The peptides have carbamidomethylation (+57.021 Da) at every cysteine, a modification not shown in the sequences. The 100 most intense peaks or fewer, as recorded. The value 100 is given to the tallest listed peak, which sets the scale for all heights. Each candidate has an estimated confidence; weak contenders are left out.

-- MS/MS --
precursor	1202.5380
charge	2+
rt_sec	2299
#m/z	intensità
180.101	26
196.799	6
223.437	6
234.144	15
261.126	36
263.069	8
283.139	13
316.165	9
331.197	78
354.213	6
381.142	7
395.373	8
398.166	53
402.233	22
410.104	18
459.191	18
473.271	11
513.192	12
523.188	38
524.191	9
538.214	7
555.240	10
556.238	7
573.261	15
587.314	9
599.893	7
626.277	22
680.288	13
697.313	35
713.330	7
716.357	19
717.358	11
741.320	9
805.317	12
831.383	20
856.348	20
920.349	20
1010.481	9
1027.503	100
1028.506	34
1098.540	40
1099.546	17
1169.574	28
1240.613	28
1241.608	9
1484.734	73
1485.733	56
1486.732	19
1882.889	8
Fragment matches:
- 234.144: y2
- 331.197: y3
- 402.233: y4
- 473.271: y5
- 587.314: y6
- 716.357: y7
- 831.383: y8
- 1027.503: y10
- 1098.540: y11
- 1169.574: y12
- 1240.613: y13
- 1484.734: y15
- 261.126: b2
- 523.188: b4
- 805.317: b7
- 920.349: b8
- 1010.481: y10-NH3
- 459.191: b4-CH4SO
- 556.238: b5-CH4SO
- 741.320: b7-CH4SO
- 856.348: b8-CH4SO
- 263.069: M(ox)D internal
- 283.139: PNA internal
- 316.165: PFA internal
- 398.166: DPNA internal
- 410.104: M(ox)M(ox)D internal
- 555.240: PVDEN internal
- 626.277: PVDENA internal
- 524.191: b4 iso1
- 717.358: y7 iso1
- 1028.506: y10 iso1
- 1099.546: y11 iso1
- 1241.608: y13 iso1
- 1485.733: y15 iso1
- 1486.732: y15 iso2
Peptide matches:
  LM(ox)M(ox)DPNADPFAAAPVDENAAPSK: confident
Molecular formula: C102H158N26O37S2
Error: -4.5 ppm
Bonds covered: 15 of 22
Organism: Flavobacterium johnsoniae
Observed mass: 2403.061 Da
Residues the ladder does not order: L1-M2, M3-D4, P5-A7, P9-F10, P14-V15, S22-K23

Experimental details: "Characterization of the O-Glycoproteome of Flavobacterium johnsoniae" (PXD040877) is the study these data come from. The sample analysed here came from Flavobacterium johnsoniae UW101. Experimental condition: strain: UW101; extract: SDS-PAGE gel bands, trypsin digest. Enzyme: trypsin. Instrument used: Orbitrap Fusion Lumos.